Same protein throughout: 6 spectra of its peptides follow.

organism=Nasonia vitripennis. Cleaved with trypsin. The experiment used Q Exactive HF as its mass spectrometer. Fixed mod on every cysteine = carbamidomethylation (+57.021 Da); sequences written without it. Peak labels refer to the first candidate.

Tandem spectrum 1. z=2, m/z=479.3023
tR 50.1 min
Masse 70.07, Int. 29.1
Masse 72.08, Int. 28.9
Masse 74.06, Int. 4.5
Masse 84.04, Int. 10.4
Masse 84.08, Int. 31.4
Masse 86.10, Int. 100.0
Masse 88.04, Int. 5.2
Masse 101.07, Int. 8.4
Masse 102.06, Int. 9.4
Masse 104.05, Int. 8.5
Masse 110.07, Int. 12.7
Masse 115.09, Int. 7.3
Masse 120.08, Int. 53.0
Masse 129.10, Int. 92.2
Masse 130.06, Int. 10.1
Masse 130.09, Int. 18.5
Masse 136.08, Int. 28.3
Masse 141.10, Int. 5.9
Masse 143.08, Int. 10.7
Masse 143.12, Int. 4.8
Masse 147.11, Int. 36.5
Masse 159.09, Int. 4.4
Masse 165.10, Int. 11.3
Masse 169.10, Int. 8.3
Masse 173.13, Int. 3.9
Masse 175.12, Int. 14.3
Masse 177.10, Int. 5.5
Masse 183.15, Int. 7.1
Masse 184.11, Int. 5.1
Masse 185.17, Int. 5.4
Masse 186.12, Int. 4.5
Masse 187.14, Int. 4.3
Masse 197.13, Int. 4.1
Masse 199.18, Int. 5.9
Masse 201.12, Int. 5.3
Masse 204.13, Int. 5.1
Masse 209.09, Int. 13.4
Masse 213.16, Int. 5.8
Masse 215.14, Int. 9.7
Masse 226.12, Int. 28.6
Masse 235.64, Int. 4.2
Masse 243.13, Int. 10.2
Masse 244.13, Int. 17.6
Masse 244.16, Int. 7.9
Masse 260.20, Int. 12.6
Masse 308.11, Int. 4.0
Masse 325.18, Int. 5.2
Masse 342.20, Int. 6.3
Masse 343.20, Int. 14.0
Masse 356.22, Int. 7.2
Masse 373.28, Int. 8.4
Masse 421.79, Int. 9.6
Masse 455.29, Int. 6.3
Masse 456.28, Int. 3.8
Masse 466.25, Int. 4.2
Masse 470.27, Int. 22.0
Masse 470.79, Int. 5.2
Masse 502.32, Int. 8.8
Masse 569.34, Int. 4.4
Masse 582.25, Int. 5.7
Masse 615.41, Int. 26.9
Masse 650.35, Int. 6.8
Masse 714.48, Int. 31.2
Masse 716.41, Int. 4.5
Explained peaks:
147.11	y1 +K
260.20	y2 +L
373.28	y3 +L
502.32	y4 +E
615.41	y5 +L
714.48	y6 +V
421.79	y7++ +K
244.13	b2 +DK
343.20	b3 +V
456.28	b4 +L
129.10	y1-H2O
130.09	y1-NH3
226.12	b2-H2O
325.18	b3-H2O
88.04	a1
470.79	p-NH3++
342.20	internal-VLE
356.22	internal-LEL
455.29	internal-VLEL
72.08	Imm-V
84.04	Imm-E-H2O
84.08	Imm-K-NH3
86.10	Imm-L/I
102.06	Imm-E
Proposed peptides:
#1 DKVLELLK | almost certain

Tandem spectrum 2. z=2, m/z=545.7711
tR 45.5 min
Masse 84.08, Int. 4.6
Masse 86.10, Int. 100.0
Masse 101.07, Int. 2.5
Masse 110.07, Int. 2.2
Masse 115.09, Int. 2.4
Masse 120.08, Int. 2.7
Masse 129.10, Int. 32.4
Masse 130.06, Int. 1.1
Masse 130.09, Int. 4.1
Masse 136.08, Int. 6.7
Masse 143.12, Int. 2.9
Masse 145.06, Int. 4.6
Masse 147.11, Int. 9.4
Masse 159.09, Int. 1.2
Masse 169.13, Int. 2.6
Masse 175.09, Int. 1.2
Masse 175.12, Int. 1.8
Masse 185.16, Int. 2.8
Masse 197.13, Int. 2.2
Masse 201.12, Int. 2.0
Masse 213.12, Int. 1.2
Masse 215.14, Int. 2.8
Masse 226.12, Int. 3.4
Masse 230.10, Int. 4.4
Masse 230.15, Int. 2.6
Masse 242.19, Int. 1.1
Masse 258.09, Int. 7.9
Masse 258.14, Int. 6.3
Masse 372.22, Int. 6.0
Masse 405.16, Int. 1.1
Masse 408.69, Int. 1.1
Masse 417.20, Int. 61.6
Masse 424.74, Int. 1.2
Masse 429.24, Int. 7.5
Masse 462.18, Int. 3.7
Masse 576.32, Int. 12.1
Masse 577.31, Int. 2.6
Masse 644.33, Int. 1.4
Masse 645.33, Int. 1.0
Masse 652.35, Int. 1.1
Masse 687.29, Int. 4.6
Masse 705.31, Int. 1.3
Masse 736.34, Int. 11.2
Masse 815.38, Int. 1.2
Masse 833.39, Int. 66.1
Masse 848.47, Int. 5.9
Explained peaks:
147.11	y1 +K
372.22	y3 +PQ
429.24	y4 +G
576.32	y5 +F
736.34	y6 +C
833.39	y7 +P
417.20	y7++
145.06	b2 +SG
258.14	b3 +I
129.10	y1-H2O
130.09	y1-NH3
408.69	y7-NH3++
230.15	a3
226.12	internal-PQ
230.10	internal-PC-CO
258.09	internal-PC
405.16	internal-PCF
462.18	internal-PCFG
687.29	internal-PCFGPQ
84.08	Imm-K-NH3
86.10	Imm-L/I
101.07	Imm-Q
120.08	Imm-F
Proposed peptides:
#1 SGIPCFGPQK | almost certain

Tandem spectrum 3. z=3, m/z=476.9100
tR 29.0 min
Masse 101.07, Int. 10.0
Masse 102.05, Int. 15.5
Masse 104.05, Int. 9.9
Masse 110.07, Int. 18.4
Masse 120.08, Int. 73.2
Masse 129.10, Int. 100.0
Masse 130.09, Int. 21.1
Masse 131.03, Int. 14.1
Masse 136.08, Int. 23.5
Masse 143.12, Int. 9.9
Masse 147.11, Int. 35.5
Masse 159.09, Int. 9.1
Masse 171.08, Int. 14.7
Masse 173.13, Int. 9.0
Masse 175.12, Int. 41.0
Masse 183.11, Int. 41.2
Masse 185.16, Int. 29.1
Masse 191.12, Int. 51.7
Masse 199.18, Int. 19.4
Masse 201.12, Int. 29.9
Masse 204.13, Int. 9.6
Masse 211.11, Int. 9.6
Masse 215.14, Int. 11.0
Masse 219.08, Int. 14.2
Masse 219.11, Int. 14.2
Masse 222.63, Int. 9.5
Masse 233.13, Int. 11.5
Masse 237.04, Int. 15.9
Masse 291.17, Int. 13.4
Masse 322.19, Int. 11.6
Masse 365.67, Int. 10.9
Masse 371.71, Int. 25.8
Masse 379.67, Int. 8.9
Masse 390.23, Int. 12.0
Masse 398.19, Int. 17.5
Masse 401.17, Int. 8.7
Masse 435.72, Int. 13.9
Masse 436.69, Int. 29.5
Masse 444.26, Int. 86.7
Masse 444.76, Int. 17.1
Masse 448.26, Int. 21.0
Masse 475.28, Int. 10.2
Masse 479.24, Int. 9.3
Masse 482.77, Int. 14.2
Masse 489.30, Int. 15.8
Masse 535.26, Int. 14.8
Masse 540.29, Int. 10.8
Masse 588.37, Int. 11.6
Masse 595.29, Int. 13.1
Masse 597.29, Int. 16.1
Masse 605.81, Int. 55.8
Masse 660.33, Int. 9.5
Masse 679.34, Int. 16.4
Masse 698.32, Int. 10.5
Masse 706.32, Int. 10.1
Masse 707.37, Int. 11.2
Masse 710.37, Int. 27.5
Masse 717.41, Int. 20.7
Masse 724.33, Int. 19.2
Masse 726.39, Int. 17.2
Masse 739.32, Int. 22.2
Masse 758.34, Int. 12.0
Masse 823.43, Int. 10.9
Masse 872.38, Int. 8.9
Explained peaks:
175.12	y1 +R
444.26	y4 +PTA
222.63	y4++
482.77	y8++
540.29	y9++ +D
605.81	y10++ +M
679.34	y11++ +F
219.11	b2 +AF
758.34	b6
379.67	b6++
872.38	b7 +N
436.69	b7++
597.29	y10-NH3++
191.12	a2
104.05	Imm-M
110.07	Imm-H
120.08	Imm-F
Proposed peptides:
#1 AFMDRHNIPTAR | almost certain

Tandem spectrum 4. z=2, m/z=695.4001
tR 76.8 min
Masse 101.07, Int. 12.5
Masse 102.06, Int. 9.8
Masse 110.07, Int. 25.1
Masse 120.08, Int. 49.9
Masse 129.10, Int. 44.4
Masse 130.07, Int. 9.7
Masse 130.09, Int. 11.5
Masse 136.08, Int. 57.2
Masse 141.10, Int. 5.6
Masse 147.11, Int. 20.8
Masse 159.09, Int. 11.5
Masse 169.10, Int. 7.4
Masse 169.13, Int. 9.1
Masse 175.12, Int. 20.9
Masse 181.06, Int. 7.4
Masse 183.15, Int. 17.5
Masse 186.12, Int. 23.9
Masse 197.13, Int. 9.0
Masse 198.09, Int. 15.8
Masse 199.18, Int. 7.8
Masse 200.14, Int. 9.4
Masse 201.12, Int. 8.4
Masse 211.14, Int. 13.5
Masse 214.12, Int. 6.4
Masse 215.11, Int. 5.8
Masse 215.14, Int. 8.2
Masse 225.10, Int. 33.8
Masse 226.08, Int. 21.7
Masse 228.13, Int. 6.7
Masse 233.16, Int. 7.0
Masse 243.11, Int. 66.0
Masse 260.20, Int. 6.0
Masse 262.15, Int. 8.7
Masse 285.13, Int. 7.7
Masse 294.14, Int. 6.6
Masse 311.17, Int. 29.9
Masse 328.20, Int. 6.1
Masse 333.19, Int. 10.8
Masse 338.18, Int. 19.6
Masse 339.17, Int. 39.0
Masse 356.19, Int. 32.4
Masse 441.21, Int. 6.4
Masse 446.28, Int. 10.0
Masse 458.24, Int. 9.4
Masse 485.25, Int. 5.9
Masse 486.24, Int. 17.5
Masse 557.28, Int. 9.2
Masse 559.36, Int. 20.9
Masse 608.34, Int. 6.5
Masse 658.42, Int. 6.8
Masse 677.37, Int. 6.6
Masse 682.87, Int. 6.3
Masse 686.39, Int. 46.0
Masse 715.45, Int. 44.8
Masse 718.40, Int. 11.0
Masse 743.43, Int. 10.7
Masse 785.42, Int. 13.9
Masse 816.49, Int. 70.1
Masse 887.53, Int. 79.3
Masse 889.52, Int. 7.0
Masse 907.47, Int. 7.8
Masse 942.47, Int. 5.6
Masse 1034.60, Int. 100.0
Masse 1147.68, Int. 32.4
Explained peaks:
175.12	y1 +R
262.15	y2 +S
333.19	y3 +A
446.28	y4 +L
559.36	y5 +I
658.42	y6 +V
715.45	y7 +G
816.49	y8 +T
887.53	y9 +A
1034.60	y10 +F
1147.68	y11 +I
243.11	b2 +QN
356.19	b3 +I
225.10	b2-H2O
226.08	b2-NH3
338.18	b3-H2O
339.17	b3-NH3
485.25	b4-H2O
486.24	b4-NH3
101.07	a1
215.11	a2
328.20	a3
686.39	p-H2O++
200.14	internal-NI-CO
228.13	internal-NI
120.08	Imm-F
Proposed peptides:
#1 QNIFATGVILASR | highly likely

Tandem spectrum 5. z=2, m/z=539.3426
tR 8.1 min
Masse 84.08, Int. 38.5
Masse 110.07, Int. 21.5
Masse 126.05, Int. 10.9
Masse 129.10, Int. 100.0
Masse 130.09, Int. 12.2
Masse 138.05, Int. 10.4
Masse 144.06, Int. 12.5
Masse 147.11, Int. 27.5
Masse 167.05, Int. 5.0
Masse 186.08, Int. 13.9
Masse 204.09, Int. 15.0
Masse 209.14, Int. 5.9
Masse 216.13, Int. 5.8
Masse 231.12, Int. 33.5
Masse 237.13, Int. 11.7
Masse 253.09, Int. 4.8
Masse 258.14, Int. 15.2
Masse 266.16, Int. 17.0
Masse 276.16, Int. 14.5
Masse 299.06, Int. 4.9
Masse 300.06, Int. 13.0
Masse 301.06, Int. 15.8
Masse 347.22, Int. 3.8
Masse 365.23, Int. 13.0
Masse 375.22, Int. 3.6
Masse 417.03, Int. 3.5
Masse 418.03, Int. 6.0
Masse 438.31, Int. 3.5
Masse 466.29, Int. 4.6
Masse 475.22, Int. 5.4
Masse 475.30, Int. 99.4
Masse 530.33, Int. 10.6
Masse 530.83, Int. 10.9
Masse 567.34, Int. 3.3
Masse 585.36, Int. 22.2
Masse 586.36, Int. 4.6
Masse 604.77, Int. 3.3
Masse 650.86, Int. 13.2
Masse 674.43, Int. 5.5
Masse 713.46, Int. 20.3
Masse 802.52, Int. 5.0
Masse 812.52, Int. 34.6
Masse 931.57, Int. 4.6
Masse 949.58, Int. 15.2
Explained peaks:
147.11	y1 +K
276.16	y2 +E
375.22	y3 +V
585.36	y5 +PL
713.46	y6 +K
812.52	y7 +V
949.58	y8 +H
475.30	y8++
266.16	b2 +KH
365.23	b3 +V
802.52	b7
931.57	b8 +E
466.29	b8++
129.10	y1-H2O
130.09	y1-NH3
258.14	y2-H2O
567.34	y5-H2O
347.22	b3-H2O
530.33	p-H2O++
530.83	p-NH3++
209.14	internal-HV-CO
237.13	internal-HV
84.08	Imm-K-NH3
110.07	Imm-H
Proposed peptides:
#1 KHVKPLVEK | almost certain

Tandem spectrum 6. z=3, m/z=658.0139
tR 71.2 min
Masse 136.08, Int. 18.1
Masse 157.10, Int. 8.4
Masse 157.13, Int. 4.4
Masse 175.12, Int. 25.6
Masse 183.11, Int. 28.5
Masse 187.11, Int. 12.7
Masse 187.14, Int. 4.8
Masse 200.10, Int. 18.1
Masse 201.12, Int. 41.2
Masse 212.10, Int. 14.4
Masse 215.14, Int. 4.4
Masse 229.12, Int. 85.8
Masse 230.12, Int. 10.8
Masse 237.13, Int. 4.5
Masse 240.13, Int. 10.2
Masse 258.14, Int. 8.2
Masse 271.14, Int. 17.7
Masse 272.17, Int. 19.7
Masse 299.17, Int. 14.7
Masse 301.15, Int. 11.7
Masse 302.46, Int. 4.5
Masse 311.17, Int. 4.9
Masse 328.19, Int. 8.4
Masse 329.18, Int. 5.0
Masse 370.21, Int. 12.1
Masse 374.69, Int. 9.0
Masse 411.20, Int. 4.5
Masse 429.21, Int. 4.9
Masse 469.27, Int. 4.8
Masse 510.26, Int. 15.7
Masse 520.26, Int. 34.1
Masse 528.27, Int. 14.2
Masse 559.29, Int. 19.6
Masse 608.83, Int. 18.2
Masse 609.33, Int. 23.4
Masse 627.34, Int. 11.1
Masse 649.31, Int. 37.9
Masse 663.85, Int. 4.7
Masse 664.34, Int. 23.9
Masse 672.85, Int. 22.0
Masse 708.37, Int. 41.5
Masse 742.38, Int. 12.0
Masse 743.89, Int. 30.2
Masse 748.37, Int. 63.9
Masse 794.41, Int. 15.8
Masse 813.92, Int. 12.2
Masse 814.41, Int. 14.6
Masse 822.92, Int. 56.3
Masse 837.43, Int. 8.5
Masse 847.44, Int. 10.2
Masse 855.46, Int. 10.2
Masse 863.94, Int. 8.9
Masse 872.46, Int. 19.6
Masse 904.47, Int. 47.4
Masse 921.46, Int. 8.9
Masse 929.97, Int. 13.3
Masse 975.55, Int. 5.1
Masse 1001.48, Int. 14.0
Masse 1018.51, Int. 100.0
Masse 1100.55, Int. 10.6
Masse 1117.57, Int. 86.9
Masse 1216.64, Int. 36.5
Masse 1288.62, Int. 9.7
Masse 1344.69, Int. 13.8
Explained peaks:
175.12	y1 +R
520.26	y4 +GCK
649.31	y5 +E
748.37	y6 +V
374.69	y6++
847.44	y7 +V
904.47	y8 +G
1018.51	y9 +N
1117.57	y10 +V
559.29	y10++
1216.64	y11 +V
608.83	y11++
1344.69	y12 +Q
672.85	y12++
708.37	y13++ +A
743.89	y14++ +A
794.41	y15++ +T
822.92	y16++ +G
872.46	y17++ +V
929.97	y18++ +D
229.12	b2 +LD
328.19	b3 +V
855.46	b9
1001.48	y9-NH3
1100.55	y10-NH3
663.85	y12-H2O++
664.34	y12-NH3++
813.92	y16-H2O++
814.41	y16-NH3++
863.94	y17-NH3++
921.46	y18-NH3++
201.12	a2
157.10	internal-VG
200.10	internal-AQ
240.13	internal-VGT-H2O
258.14	internal-VGT
271.14	internal-AAQ
299.17	internal-AQV
301.15	internal-GTAA
329.18	internal-VGTA
370.21	internal-AAQV
609.33	y11++ M+1
Proposed peptides:
#1 LDVGTAAQVVNGVVEGCKR | almost certain

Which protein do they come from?
Trifunctional purine biosynthetic protein adenosine-3 (A0A7M7G3M4).

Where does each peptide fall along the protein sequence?
SGIPCFGPQK (91-100), AFMDRHNIPTAR (114-125), QNIFATGVILASR (332-344), LDVGTAAQVVNGVVEGCKR (548-566), DKVLELLK (752-759), KHVKPLVEK (794-802).

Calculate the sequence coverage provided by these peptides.
Sequence coverage is 7% (71 of 1010 residues).